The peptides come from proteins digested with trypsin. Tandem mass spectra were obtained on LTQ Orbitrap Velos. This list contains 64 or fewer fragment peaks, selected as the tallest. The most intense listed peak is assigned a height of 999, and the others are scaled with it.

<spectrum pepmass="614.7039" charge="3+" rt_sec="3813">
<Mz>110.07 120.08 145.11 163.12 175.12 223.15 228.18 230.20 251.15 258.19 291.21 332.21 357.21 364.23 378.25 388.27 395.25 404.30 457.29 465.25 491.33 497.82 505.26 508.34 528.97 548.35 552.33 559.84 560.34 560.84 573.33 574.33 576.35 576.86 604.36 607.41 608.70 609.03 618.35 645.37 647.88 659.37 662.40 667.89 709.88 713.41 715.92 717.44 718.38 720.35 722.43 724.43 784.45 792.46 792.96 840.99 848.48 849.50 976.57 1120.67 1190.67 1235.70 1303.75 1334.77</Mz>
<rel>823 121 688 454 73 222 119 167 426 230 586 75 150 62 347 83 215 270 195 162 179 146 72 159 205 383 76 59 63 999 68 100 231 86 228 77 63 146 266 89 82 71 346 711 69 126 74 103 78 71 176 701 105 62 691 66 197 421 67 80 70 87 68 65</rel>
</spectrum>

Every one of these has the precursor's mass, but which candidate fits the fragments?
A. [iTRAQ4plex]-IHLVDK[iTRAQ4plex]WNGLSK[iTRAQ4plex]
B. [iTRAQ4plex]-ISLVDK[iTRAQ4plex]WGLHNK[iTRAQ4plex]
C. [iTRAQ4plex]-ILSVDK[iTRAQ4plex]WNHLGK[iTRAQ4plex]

[iTRAQ4plex]-IHLVDK[iTRAQ4plex]WNGLSK[iTRAQ4plex], choice A. Count the b and y ions that match: 21 for A, 3 for B and 3 for C.

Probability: 99%
Annotation: y7++ at 560.84 | H immonium at 110.07 | y9++ at 667.89 | y10++ at 724.43 | y11++ at 792.96 | cleaved tag at 145.11 | y1 at 291.21 | HL internal at 251.15 | y4 at 548.35 | y2 at 378.25 | y5 at 662.40 | y8++ at 618.35 | b1 at 258.19 | HL-CO internal at 223.15 | b2 at 395.25 | y11+++ at 528.97 | y6 at 848.48 | y3 at 491.33 | b5 at 722.43 | a1 at 230.20 | HLVD internal at 465.25 | b3 at 508.34 | b6++ at 497.82 | precursor-NH3+++ at 609.03 | y11-NH3++ at 784.45 | y5-NH3 at 645.37 | y8 at 1235.70 | b8++ at 647.88 | y7 at 1120.67 | b4 at 607.41 | y7-NH3++ at 552.33 | y10-NH3++ at 715.92 | y9-NH3++ at 659.37 | K[iTRAQ4plex]WN internal at 573.33 | y9 at 1334.77 | precursor-H2O+++ at 608.70